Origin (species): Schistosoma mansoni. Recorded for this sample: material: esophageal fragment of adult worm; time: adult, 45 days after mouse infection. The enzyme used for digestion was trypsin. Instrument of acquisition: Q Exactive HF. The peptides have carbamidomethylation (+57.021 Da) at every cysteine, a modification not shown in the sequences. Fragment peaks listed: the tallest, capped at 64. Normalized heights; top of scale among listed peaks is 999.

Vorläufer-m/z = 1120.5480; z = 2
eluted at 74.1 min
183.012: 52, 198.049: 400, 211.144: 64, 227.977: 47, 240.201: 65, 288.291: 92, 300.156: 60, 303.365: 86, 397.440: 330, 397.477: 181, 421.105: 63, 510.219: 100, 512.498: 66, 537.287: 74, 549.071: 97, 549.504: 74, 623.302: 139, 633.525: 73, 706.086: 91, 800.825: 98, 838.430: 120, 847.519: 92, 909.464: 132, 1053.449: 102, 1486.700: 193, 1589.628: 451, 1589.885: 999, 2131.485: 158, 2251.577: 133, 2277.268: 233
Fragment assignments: 838.430 is y7, 909.464 is y8 +A, 1486.700 is y13, 211.144 is b2 +IP, 623.302 is b6-H2O
What it could be:
- IPEEATIYDGELASLEQFSK 60%
Observed mass: 2239.081 Da